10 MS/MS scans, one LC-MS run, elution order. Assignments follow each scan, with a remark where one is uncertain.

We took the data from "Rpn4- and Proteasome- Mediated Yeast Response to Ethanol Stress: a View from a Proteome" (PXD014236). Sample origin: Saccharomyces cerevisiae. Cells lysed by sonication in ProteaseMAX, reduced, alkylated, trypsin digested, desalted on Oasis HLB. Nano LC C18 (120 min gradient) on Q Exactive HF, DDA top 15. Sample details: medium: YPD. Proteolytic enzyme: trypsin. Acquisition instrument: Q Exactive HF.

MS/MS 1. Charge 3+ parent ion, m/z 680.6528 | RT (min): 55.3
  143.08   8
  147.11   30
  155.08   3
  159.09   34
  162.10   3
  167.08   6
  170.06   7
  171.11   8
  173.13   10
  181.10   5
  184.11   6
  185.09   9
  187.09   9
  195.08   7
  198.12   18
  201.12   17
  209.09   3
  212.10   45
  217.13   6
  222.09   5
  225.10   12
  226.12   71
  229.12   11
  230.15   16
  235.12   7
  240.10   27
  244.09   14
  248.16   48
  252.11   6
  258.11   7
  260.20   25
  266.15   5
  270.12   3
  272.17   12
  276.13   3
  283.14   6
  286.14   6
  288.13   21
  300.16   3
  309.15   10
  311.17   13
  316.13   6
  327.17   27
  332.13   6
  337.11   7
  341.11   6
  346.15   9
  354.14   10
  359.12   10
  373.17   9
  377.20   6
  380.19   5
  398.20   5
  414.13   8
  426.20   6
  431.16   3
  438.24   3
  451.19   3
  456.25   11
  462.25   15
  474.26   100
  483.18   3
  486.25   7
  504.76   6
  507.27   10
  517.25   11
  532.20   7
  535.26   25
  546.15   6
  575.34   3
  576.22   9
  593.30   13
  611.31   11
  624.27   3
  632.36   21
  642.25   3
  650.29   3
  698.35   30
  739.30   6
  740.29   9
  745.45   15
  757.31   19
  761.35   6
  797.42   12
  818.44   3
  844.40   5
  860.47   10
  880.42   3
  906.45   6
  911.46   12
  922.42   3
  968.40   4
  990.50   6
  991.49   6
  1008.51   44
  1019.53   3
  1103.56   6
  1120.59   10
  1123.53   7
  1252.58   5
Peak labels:
y1 +K	147.11
y2 +T	248.16
y3 +E	377.20
y4 +P	474.26
y5 +H	611.31
y6 +S	698.35
y7 +V	797.42
y8 +N	911.46
y9 +P	1008.51
y9^2	504.76
y10 +D	1123.53
y11 +E	1252.58
b3 +GAF	276.13
y2-H2O	230.15
y4-H2O	456.25
y4-NH3^2	229.12
y5-H2O	593.30
y9-H2O	990.50
y9-NH3	991.49
y13-H2O^2	761.35
int PQT-H2O	309.15
int PNV	311.17
int PQT	327.17
int PNVS	398.20
int DPNV	426.20
int WED	431.16
int SHPE	451.19
int TWED	532.20
int PNVSH	535.26
int PQTWED	757.31
Imm-W	159.09
Assignment: GAFPQTWEDPNVSHPETK
How sure: 0.99

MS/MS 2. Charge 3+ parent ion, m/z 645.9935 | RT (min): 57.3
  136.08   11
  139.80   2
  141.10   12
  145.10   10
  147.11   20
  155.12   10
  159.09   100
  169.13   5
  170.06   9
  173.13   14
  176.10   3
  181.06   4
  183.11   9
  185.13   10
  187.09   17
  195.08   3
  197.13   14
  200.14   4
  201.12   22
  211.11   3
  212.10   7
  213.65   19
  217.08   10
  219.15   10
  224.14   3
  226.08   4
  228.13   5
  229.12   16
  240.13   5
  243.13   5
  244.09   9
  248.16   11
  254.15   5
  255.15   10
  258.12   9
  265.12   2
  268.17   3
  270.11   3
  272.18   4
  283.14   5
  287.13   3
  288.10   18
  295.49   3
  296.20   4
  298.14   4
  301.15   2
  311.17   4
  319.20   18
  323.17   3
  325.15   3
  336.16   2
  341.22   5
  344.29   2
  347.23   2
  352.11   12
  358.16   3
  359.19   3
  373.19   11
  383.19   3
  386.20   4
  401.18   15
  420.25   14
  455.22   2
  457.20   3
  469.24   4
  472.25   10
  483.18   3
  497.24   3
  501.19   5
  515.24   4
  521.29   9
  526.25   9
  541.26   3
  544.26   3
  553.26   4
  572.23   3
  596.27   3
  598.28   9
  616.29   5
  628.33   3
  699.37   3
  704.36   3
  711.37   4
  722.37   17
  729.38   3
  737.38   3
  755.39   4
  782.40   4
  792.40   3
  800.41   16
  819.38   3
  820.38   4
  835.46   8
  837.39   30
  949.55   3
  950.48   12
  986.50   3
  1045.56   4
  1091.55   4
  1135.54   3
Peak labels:
y1 +K	147.11
y2 +T	248.16
y3 +A	319.20
y4 +T	420.25
y5 +T	521.29
y7 +SN	722.37
y8 +D	837.39
y9 +L	950.48
y13^2	711.37
b2 +KA	200.14
b3 +E[Carbamidomethyl]	386.20
b4 +E	515.24
b4^2	258.12
b5 +T	616.29
b6 +I	729.38
b7 +A	800.41
b8 +W	986.50
y7-H2O	704.36
y8-H2O	819.38
b2-NH3	183.11
b4-H2O	497.24
b5-H2O	598.28
b7-H2O	782.40
int IA	185.13
int LD-CO	201.12
int LD	229.12
Imm-W	159.09
Assignment: KAE[Carbamidomethyl]ETIAWLDSNTTATK
How sure: 0.35
Also possible: [Carbamidomethyl]-KAEETIAWLDSNTTATK - 0.30; KAEE[Carbamidomethyl]TIAWLDSNTTATK - 0.10; something unlisted - 0.25
The peaks do not settle the modification site.

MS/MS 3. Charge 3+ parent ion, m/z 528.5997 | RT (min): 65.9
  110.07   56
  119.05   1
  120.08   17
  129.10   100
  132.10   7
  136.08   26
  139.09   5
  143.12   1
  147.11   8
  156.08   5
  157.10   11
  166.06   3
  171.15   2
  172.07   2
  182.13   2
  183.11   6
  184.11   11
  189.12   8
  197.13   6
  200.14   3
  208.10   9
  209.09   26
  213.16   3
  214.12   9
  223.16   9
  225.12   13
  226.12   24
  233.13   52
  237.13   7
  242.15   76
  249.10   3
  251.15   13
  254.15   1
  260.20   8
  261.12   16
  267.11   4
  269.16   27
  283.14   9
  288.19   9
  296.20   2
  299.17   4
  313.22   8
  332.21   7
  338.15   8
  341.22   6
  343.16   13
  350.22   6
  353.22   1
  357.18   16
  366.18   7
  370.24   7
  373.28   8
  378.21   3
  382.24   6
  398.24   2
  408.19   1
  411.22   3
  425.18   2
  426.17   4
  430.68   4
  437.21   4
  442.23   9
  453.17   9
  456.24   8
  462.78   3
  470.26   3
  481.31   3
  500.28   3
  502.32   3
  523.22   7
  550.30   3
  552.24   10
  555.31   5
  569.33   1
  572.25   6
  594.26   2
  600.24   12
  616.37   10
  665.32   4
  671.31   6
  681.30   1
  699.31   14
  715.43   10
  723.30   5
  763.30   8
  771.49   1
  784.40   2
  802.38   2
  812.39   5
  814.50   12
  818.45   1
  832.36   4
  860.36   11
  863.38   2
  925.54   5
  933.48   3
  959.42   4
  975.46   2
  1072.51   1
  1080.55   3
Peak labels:
y1 +I	132.10
y2 +H	269.16
y3 +I	382.24
y4 +V	481.31
y7 +AEH	818.45
y8 +D	933.48
y9 +F	1080.55
b9^2	552.24
y2-H2O	251.15
b2-H2O	226.12
Imm-H	110.07
Imm-F	120.08
Imm-Y	136.08
Assignment: DKPYFDAEHVIHI
How sure: 0.80
Also possible: something unlisted - 0.20

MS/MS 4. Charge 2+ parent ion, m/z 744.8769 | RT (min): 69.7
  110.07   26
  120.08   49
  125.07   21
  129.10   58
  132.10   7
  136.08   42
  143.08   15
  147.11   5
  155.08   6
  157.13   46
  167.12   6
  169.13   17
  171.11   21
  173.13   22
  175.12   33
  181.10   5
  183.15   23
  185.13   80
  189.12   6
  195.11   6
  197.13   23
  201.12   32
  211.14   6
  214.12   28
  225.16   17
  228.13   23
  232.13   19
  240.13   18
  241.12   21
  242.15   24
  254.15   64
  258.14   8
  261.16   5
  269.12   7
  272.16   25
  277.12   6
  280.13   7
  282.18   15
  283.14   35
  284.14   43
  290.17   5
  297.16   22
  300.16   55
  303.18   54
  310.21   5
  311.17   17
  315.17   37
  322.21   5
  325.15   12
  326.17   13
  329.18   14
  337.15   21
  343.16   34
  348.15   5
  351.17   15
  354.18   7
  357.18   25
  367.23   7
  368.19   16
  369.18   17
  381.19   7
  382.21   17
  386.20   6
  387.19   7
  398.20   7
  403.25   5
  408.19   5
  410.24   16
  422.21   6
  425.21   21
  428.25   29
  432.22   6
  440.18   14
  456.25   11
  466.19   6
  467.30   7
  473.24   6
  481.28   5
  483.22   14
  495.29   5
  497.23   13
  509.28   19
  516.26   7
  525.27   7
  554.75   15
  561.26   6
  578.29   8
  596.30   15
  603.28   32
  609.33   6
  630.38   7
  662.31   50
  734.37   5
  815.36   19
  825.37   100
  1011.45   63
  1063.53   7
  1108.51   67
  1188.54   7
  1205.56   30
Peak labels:
y1 +R	175.12
y2 +Q	303.18
y3 +E	432.22
y4 +E	561.26
y5 +T	662.31
y6 +Y	825.37
y7 +W	1011.45
y8 +P	1108.51
y8^2	554.75
y9 +P	1205.56
y9^2	603.28
b2 +IA	185.13
y9-NH3	1188.54
b2-H2O	167.12
a2	157.13
int PPW	381.19
Imm-Y	136.08
Assignment: IAVPPWYTEEQR
How sure: 0.99

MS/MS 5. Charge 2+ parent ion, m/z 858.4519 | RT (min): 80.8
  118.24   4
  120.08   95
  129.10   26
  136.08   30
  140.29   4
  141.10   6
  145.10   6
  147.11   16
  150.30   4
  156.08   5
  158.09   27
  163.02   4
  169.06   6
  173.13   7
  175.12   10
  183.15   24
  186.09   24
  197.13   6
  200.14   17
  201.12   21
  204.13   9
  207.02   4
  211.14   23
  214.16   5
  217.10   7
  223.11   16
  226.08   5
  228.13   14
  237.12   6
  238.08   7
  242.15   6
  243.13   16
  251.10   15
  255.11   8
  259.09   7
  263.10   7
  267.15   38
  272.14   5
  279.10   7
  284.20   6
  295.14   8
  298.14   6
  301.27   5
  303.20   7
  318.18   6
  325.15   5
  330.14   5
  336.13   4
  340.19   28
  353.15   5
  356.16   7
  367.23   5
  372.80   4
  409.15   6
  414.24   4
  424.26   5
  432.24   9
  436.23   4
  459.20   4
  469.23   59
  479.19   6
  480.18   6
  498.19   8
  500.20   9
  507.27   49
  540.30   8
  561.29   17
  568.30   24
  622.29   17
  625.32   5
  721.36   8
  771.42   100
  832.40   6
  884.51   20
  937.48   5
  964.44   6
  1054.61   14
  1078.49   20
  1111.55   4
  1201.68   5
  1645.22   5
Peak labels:
y1 +K	147.11
y2 +G	204.13
y3 +V	303.20
y4 +E	432.24
y5 +E	561.29
y7 +PI	771.42
y8 +I	884.51
y10 +AV	1054.61
y11 +F	1201.68
b2 +NA	186.09
b4 +SG	330.14
b10	832.40
y1-H2O	129.10
y4-H2O	414.24
b2-NH3	169.06
b3-H2O	255.11
b7-NH3	498.19
a2	158.09
int AVI	284.20
int FAV	318.18
int PIE	340.19
int PIEE	469.23
int PIEEV	568.30
int PIEEVG	625.32
Imm-F	120.08
Assignment: NASGGGAFAVIPIEEVGK
How sure: 0.99

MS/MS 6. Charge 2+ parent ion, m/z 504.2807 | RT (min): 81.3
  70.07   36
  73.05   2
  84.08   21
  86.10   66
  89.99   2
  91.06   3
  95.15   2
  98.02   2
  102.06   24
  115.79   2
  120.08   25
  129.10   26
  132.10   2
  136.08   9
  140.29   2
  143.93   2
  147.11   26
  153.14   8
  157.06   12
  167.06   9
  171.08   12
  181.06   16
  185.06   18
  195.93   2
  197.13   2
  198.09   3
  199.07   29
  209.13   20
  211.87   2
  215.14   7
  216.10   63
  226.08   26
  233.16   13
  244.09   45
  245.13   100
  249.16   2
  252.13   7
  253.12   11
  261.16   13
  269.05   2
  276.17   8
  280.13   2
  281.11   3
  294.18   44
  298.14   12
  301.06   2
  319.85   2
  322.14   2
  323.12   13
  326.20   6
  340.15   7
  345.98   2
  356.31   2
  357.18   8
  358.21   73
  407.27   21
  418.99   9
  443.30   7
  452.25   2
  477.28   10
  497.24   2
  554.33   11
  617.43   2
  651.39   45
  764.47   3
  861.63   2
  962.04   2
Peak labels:
y1 +K	147.11
y2 +F	294.18
y3 +L	407.27
y4 +F	554.33
y5 +P	651.39
y5^2	326.20
y6 +L	764.47
b2 +NE	244.09
b3 +L	357.18
y1-H2O	129.10
y2-H2O	276.17
b2-H2O	226.08
b3-NH3	340.15
a2	216.10
int FL-CO	233.16
int PF	245.13
int FL	261.16
int LPF	358.21
Imm-P	70.07
Imm-K-NH3	84.08
Imm-L/I	86.10
Imm-E	102.06
Imm-F	120.08
Assignment: NELPFLFK
How sure: 0.99

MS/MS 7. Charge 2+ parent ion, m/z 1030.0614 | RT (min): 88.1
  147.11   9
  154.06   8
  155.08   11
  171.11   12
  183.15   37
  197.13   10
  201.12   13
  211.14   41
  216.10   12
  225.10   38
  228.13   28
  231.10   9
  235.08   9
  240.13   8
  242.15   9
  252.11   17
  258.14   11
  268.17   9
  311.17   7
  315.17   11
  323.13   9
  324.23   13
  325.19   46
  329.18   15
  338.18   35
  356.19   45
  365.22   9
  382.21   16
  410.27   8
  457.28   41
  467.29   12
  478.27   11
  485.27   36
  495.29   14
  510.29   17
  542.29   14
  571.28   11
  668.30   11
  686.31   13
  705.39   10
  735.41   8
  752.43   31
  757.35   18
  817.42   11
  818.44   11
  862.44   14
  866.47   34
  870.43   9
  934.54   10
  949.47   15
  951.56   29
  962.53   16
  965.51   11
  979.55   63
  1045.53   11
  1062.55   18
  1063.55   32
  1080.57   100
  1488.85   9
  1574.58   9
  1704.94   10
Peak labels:
y3 +HSL	356.19
y5 +TN	571.28
y6 +D	686.31
y7 +A	757.35
y8 +L	870.43
y10 +PL	1080.57
b2 +KE	258.14
b3 +G	315.17
b5 +GL	485.27
b6 +G	542.29
b8 +PI	752.43
b9 +N	866.47
b10 +I	979.55
b15	1488.85
y2-H2O	201.12
y3-H2O	338.18
y6-H2O	668.30
y9-H2O	965.51
y10-H2O	1062.55
y10-NH3	1063.55
b2-H2O	240.13
b8-NH3	735.41
b10-NH3	962.53
a5	457.28
a10	951.56
int GP	155.08
int GL	171.11
int PI-CO	183.15
int PI	211.14
int TN	216.10
int HS	225.10
int IN	228.13
int NH	252.11
int LGP	268.17
int IPL	324.23
int PIN	325.19
int GPIN	382.21
int PLLAD	510.29
Assignment: KEGGLGPINIPLLADTNHSL
How sure: 0.99

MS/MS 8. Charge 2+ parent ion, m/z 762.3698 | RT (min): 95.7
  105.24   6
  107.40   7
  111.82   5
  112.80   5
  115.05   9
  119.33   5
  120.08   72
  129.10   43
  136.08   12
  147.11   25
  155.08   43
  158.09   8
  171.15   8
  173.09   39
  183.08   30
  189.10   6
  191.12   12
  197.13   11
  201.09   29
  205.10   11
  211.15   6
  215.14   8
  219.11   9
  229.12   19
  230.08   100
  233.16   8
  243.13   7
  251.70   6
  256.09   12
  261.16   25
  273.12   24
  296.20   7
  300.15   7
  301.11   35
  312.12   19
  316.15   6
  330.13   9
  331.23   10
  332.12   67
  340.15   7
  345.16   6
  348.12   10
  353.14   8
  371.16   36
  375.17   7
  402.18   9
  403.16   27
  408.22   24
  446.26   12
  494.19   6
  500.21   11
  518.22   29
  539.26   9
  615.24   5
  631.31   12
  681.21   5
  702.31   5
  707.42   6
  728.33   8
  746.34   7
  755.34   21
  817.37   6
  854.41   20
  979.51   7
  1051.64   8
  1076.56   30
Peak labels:
y1 +K	147.11
y3 +AL	331.23
y4 +D	446.26
y9	979.51
y10 +P	1076.56
b2 +GG	115.05
b3 +D	230.08
b4 +A	301.11
y1-H2O	129.10
a4	273.12
int IDA	300.15
int PGTD	371.16
int PGTDF	518.22
int PGTDFI	631.31
Imm-F	120.08
Assignment: GGDAFPGTDFIDALK
How sure: 0.99

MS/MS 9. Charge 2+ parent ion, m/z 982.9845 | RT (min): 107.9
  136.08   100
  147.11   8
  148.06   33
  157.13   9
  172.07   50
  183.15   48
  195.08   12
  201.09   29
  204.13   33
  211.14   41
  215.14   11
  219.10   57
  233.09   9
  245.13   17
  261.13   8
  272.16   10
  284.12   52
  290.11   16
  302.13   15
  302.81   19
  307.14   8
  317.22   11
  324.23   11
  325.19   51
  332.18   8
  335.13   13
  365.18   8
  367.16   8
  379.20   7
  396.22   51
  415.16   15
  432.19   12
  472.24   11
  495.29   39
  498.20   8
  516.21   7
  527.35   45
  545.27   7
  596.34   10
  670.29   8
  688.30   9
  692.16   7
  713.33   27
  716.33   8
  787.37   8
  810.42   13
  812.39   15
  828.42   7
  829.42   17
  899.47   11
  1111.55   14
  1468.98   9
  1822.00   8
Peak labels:
y1 +E	148.06
y2 +A	219.10
y3 +I	332.18
b2 +GN	172.07
b3 +Y	335.13
b4 +P	432.19
b5 +I	545.27
b8 +NAV	829.42
y2-H2O	201.09
b4-NH3	415.16
b7-NH3	713.33
b8-NH3	812.39
a3	307.14
int AVT	272.16
int AET-H2O	284.12
int AET	302.13
int PIN	325.19
int PINA	396.22
int PINAV	495.29
int PINAVT	596.34
Imm-Y	136.08
Assignment: GNYPINAVTTMAETAVIAE
How sure: 0.90

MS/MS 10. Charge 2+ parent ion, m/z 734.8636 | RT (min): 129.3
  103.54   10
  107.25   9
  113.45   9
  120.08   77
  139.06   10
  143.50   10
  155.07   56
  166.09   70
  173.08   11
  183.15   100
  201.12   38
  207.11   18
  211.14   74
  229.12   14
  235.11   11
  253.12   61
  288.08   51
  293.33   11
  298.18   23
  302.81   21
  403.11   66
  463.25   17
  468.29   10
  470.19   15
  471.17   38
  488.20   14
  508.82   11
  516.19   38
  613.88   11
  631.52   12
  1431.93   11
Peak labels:
y1 +F	166.09
y2 +S	253.12
y4 +PL	463.25
b3 +DGD	288.08
b4 +D	403.11
b5 +L	516.19
y2-H2O	235.11
a5	488.20
int LP-CO	183.15
int LS	201.12
int LP	211.14
int DL	229.12
int PLS	298.18
Imm-F	120.08
Assignment: DGDDLIYTLPLSF
How sure: 0.99